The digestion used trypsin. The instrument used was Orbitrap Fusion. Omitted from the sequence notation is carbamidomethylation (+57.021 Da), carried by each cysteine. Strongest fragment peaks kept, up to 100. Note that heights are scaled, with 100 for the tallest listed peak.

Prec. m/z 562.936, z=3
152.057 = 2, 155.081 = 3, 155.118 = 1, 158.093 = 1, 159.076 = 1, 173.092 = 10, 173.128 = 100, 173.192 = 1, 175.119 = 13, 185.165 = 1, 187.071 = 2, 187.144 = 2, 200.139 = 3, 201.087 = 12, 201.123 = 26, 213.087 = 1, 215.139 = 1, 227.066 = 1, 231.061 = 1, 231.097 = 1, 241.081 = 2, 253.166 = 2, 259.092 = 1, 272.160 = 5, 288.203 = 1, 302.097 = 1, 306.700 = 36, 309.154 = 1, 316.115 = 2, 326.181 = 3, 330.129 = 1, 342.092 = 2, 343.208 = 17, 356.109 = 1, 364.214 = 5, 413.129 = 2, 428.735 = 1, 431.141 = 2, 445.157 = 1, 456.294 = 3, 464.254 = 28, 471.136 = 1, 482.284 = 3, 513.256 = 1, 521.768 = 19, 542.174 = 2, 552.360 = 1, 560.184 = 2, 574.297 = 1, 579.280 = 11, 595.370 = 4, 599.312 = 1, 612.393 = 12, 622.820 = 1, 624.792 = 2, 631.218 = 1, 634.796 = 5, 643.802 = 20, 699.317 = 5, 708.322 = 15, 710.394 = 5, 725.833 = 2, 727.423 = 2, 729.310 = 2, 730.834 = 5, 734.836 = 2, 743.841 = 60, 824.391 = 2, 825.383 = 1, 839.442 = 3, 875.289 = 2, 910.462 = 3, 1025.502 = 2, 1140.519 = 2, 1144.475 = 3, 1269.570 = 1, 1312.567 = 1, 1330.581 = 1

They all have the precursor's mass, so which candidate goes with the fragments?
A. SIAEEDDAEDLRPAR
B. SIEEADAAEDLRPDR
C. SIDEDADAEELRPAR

Answer: A

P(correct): 0.99
Ion assignments: 173.128 a2 | 743.841 y13(2+) | 306.700 y5(2+) | 464.254 y8(2+) | 201.123 b2 | 643.802 y11(2+) | 521.768 y9(2+) | 343.208 y3 | 708.322 y12(2+) | 175.119 y1 | 612.393 y5 | 201.087 int. AE | 579.280 y10(2+) | 173.092 int. AE-CO | 699.317 y12-H2O(2+) | 272.160 b3 | 710.394 y6-NH3 | 364.214 y6(2+) | 634.796 y11-H2O(2+) | 595.370 y5-NH3 | 839.442 y7-NH3 | 326.181 y3-NH3 | 482.284 y4-NH3 | 734.836 y13-H2O(2+) | 1140.519 y10-NH3 | 316.115 int. DAE | 431.141 int. EDDA | 1025.502 y9-NH3 | 187.071 int. DA | 241.081 int. EE-H2O | 727.423 y6 | 1269.570 y11-NH3 | 428.735 y7(2+) | 330.129 int. AEE | 159.076 int. DA-CO | 158.093 y1-NH3 | 231.061 int. DD | 513.256 y9-NH3(2+) | 259.092 int. EE | 445.157 int. AEED | 231.097 int. EE-CO | 302.097 int. DDA